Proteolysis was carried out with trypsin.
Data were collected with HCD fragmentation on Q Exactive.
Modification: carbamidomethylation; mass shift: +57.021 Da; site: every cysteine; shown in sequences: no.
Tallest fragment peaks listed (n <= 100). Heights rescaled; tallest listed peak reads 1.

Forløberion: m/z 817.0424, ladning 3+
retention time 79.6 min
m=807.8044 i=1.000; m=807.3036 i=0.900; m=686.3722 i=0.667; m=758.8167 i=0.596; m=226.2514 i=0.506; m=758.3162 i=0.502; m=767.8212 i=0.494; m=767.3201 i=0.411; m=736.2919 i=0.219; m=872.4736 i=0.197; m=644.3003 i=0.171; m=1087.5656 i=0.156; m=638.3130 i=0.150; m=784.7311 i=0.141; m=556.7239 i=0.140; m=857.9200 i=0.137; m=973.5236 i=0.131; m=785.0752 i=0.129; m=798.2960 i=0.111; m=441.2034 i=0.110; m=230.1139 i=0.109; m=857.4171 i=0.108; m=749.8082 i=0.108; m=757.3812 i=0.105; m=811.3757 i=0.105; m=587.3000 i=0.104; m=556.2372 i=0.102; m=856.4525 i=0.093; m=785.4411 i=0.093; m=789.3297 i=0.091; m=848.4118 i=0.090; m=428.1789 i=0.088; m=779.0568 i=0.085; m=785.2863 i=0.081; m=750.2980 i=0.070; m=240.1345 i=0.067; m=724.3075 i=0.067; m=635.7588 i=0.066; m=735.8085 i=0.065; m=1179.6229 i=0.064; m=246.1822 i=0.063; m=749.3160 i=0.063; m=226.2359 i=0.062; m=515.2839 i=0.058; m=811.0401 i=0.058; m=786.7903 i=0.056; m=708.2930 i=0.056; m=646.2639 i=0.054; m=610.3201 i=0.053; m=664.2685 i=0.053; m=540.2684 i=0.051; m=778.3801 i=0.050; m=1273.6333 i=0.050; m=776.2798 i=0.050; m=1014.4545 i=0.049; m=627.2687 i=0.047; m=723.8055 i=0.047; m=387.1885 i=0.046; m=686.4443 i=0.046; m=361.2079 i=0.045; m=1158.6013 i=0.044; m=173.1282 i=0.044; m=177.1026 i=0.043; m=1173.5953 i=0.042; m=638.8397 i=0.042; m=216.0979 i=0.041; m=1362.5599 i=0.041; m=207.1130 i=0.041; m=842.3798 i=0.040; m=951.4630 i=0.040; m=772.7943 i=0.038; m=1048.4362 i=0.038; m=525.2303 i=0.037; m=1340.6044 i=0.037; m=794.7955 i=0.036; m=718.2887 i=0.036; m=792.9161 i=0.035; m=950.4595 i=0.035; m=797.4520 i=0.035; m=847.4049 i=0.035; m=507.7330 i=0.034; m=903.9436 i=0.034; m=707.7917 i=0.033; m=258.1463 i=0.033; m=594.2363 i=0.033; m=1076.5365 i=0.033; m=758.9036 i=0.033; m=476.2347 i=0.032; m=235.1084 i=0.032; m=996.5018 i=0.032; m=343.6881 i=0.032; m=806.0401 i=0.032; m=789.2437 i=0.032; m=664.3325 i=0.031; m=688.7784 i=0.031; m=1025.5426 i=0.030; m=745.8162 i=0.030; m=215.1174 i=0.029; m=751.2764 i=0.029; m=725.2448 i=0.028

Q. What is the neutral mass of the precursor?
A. It is 2448.105 Da, since (m/z − 1.00728) × 3 gives that value.

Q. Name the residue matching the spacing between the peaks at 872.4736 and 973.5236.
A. Gap 101.0500: threonine (T), residue mass 101.0477.

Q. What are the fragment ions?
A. 246.1822 is y2, 361.2079 is y3, 476.2347 is y4, 686.3722 is y6, 343.6881 is y6^2, 785.4411 is y7, 872.4736 is y8, 973.5236 is y9, 1087.5656 is y10, 1158.6013 is y11, 1273.6333 is y12, 857.4171 is y17^2, 230.1139 is b2, 736.2919 is b6, 1048.4362 is b10, 1362.5599 is b13, 848.4118 is y17-H2O^2, 428.1789 is b4-H3PO4, 525.2303 is b5-H3PO4, 638.3130 is b6-H3PO4, 718.2887 is b6-H2O, 950.4595 is b10-H3PO4, 708.2930 is a6, 811.0401 is p-H2O^3, 811.3757 is p-NH3^3, 216.0979 is int(SGA), 540.2684 is int(PLDDV), 556.2372 is int(PSGAQD), 857.9200 is y17^2+i, 951.4630 is b10-H3PO4+i

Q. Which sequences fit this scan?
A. TQES(ph)PLPSGAQDANTSVPLDDVK [high] / T(ph)QESPLPSGAQDANTSVPLDDVK [very low]
The fragments leave the site open.

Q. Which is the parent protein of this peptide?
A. Ubinuclein-1 (UBN1, Q8RX78), residues 219 to 241; number of other genes with the same peptide: 4.

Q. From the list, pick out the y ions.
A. y2, y3, y4, y6, y7, y8, y9, y10, y11, y12 and y17.

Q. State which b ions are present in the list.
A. b2, b6, b10 and b13.

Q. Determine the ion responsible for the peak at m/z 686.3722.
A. The peak at m/z 686.3722 is y6: the last 6 residues (PLDDVK), charge 1+.